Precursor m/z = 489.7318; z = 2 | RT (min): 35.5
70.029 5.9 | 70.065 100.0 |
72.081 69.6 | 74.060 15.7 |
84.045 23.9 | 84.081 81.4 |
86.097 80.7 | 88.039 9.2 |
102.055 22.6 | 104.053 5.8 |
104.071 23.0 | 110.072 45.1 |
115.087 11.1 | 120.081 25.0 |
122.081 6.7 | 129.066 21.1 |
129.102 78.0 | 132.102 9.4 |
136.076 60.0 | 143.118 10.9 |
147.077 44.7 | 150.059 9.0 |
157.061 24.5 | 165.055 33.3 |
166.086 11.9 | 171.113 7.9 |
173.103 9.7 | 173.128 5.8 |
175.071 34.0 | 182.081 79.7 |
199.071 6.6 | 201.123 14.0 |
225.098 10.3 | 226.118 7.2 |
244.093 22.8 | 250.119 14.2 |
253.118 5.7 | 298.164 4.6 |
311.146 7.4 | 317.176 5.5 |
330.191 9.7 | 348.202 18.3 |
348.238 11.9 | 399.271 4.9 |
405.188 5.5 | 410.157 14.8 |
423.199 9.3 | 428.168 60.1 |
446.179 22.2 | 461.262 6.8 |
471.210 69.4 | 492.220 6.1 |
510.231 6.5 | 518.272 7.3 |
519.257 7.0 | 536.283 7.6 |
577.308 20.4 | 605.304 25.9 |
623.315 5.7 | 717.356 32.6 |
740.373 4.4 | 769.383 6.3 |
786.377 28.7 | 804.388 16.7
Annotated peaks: 182.081 = y1; 519.257 = y4; 717.356 = y6; 804.388 = y7; 175.071 = b2; 786.377 = y7-H2O; 157.061 = b2-H2O; 244.093 = b3-H2O; 147.077 = a2; 423.199 = internal SPTH; 536.283 = internal PTHSL; 70.065 = imm P; 74.060 = imm T; 86.097 = imm L/I; 110.072 = imm H; 136.076 = imm Y
Peptide call: SSSPTHSLY [firm]
Modified residues: none; Bond coverage: 4 of 8; Organism: Homo sapiens

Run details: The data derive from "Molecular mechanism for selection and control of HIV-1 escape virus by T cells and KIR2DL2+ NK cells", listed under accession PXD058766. The study's record names Homo sapiens and Human immunodeficiency virus 1. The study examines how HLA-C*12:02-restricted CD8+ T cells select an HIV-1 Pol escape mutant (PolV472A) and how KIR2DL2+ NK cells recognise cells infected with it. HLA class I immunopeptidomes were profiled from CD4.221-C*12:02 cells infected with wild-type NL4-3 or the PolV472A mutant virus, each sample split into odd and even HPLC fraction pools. Conditions of this sample: strain: CD4.221-C*12:02; material: B lymphoblastoid cells; treatment: HIV-1 NL4-3 PolV472A infection; genotype: virus Pol V472A mutant; time: 3 days post infection; extract: HLA class I peptides (W6/32 immunoprecipitation); fraction: even fraction pool. Enzyme field: none; sample not digested. The instrument used was Q Exactive HF.